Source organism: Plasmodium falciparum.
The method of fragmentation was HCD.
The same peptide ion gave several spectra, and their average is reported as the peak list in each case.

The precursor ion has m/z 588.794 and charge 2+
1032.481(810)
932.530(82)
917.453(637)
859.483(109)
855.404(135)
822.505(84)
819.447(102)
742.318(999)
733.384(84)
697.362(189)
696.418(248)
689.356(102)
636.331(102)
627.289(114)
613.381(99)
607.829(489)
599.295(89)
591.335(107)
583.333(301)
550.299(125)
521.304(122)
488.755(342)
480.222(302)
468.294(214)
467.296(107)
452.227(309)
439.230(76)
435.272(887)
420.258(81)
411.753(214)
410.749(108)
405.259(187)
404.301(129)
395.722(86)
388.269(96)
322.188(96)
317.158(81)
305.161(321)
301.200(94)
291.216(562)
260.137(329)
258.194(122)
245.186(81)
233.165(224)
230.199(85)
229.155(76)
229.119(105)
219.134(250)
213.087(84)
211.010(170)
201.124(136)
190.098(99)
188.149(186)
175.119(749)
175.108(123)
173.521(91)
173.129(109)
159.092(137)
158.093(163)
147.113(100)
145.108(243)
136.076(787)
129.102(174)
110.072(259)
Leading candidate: (itraq4)-DGYFDIFR (99%)
Modifications: an iTRAQ 4-plex tag on the N-terminus; Molecular formula: C53[13C]3H77N12[15N]O15; Calculated monoisotopic mass: 1175.5733 Da; Explained intensity: 48%
Matched peaks:
1032.481(810) = unassigned
932.530(82) = unassigned
917.453(637) = y7
859.483(109) = unassigned
855.404(135) = b6
822.505(84) = unassigned
819.447(102) = unassigned
742.318(999) = b5
733.384(84) = unassigned
697.362(189) = y5
696.418(248) = unassigned
689.356(102) = unassigned
636.331(102) = unassigned
627.289(114) = b4
613.381(99) = unassigned
607.829(489) = unassigned
599.295(89) = a4
591.335(107) = unassigned
583.333(301) = unassigned
550.299(125) = y4
521.304(122) = unassigned
488.755(342) = unassigned
480.222(302) = b3
468.294(214) = unassigned
467.296(107) = unassigned
452.227(309) = a3
439.230(76) = unassigned
435.272(887) = y3
420.258(81) = unassigned
411.753(214) = unassigned
410.749(108) = unassigned
405.259(187) = unassigned
404.301(129) = unassigned
395.722(86) = unassigned
388.269(96) = unassigned
322.188(96) = y2
317.158(81) = b2
305.161(321) = y2-NH3
301.200(94) = unassigned
291.216(562) = unassigned
260.137(329) = b1
258.194(122) = unassigned
245.186(81) = unassigned
233.165(224) = unassigned
230.199(85) = unassigned
229.155(76) = unassigned
229.119(105) = DI internal
219.134(250) = unassigned
213.087(84) = unassigned
211.010(170) = unassigned
201.124(136) = DI-CO internal
190.098(99) = unassigned
188.149(186) = unassigned
175.119(749) = y1
175.108(123) = unassigned
173.521(91) = unassigned
173.129(109) = unassigned
159.092(137) = unassigned
158.093(163) = y1-NH3
147.113(100) = unassigned
145.108(243) = cleaved tag
136.076(787) = Imm-Y
129.102(174) = unassigned
110.072(259) = unassigned